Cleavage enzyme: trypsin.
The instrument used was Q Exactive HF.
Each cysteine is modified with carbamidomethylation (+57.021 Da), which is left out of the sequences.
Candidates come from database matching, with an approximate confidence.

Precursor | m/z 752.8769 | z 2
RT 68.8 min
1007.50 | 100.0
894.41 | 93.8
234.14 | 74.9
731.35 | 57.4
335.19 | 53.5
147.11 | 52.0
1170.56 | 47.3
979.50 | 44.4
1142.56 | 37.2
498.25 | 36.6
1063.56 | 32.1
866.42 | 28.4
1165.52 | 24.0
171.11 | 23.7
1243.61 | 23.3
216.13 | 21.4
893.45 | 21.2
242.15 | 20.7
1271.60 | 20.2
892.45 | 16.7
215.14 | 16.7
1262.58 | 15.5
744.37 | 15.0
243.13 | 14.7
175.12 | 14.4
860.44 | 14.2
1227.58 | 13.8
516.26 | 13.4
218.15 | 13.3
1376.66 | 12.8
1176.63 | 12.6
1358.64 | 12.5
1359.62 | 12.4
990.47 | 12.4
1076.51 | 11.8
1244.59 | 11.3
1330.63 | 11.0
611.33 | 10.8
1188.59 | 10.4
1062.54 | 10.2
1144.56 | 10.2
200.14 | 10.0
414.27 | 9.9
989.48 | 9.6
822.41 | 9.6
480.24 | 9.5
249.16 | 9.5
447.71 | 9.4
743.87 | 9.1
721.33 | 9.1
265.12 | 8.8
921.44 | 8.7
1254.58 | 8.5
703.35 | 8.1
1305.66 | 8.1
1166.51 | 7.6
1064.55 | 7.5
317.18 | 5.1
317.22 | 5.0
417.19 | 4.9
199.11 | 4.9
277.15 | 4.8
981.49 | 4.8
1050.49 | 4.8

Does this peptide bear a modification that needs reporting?
No, none to report.

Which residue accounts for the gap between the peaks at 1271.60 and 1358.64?
Measured gap 87.04 versus residue mass 87.03: a match to serine (S).

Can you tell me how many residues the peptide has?
12 residues long.

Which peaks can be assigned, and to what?
y1 (147.11) | y2 (234.14) | y3 (335.19) | y4 (498.25) | y5 (611.33) | b3 (417.19) | b4 (516.26) | b6 (731.35) | b7 (894.41) | b7²⁺ (447.71) | b8 (1007.50) | b9 (1170.56) | b10 (1271.60) | b11 (1358.64) | y2-H2O (216.13) | y3-H2O (317.18) | y4-H2O (480.24) | y11-H2O (1330.63) | b8-NH3 (990.47) | b10-NH3 (1254.58) | a6 (703.35) | a7 (866.42) | a8 (979.50) | a9 (1142.56) | a10 (1243.61) | precursor-H2O²⁺ (743.87) | YL-CO internal (249.16) | YT internal (265.12) | YL internal (277.15) | precursor-H2O²⁺ iso1 (744.37)

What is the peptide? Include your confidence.
REMVSQYLYTSK
Posterior probability: 99%

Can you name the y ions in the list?
y1, y2, y3, y4 and y5.

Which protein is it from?
Protein diaphanous homolog 1 (DIAPH1, O60610), residues 122 to 133.

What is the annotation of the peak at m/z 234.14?
At m/z 234.14 the ion is y2, which denotes the last 2 residues (SK), charge 1+.

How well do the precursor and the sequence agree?
Referenced to the computed m/z of 752.8769, the error is +0.1 ppm.